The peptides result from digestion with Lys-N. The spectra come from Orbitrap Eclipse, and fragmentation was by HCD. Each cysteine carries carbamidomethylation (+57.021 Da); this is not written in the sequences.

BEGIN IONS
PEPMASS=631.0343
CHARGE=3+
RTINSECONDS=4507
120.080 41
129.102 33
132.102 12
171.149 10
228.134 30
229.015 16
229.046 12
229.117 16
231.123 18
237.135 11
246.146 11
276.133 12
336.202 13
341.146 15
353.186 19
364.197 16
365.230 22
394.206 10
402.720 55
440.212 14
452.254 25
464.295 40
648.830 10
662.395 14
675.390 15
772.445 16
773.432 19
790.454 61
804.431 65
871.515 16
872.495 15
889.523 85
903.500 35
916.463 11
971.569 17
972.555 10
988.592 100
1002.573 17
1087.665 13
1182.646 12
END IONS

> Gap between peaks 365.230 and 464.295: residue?
The spacing comes out at 99.065. That corresponds to valine (V), residue mass 99.068.

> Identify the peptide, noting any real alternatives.
KHVVPNEVVVQRLFQV
Confidence: 0.99

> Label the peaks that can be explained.
988.59 -> y8, 889.52 -> y7, 804.43 -> b7, 790.45 -> y6, 402.72 -> b7²⁺, 120.08 -> immonium F, 464.30 -> b4, 903.50 -> b8, 228.13 -> y2-H2O, 452.25 -> b8²⁺, 365.23 -> b3, 773.43 -> y6-NH3, 1002.57 -> b9, 971.57 -> y8-NH3, 229.12 -> y2-NH3, 341.15 -> int PNE, 872.50 -> y7-NH3, 675.39 -> b6, 440.21 -> int VPNE, 662.40 -> y5, 336.20 -> int HVV, 1087.67 -> y9, 276.13 -> int FQ, 246.15 -> y2, 237.14 -> int HV, 394.21 -> b7-NH3²⁺

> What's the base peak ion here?
The ion at m/z 988.592 is y8, corresponding to the last 8 residues (VVQRLFQV), charge 1+.

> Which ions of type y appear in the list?
y2, y5, y6, y7, y8 and y9.